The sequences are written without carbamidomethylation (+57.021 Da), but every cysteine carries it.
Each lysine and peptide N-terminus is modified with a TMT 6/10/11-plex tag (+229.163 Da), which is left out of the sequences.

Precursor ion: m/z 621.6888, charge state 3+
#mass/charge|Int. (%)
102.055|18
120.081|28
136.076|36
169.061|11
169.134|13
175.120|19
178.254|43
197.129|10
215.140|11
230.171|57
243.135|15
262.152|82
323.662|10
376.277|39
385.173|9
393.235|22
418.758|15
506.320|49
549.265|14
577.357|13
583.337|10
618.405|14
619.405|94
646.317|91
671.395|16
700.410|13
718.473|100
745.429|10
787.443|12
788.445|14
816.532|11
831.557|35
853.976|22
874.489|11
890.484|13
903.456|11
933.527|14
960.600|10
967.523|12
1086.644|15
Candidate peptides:
1. YILVLEGSIPTADSR (confidence 0.99)
Modifications: only the fixed ones
Chemical formula: C81[13C]4H140N19[15N]O26
Calculated monoisotopic mass: 1862.0352 Da
Bond coverage: 10 of 14
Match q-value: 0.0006
Protein: Hydrogenase (NiFe) small subunit HydA (Dhaf_3271, B8G2D9)
Species: Desulfitobacterium hafniense
Measured neutral mass: 1862.045 Da
Order not fixed by the main ion series: G7-I9, T11-D13
Interpreted peaks:
102.055 → immonium E
136.076 → immonium Y
175.120 → y1
215.140 → LE-CO internal
230.171 → whole tag
243.135 → LE internal
262.152 → y2
323.662 → y6++
385.173 → PTAD internal
393.235 → b1
506.320 → b2
549.265 → y5
619.405 → b3
646.317 → y6
718.473 → b4
831.557 → b5
903.456 → y9
960.600 → b6
1086.644 → b8-H2O

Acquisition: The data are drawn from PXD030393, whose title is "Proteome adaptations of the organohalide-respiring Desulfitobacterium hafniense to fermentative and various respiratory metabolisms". organism=Desulfitobacterium hafniense DCB-2. Sample conditions: strain: DCB-2; material: cells; extract: OFF-Gel peptide fraction; fraction: 01. The enzyme used for digestion was trypsin. For these measurements the instrument was Orbitrap Fusion Lumos and fragmentation was done by HCD.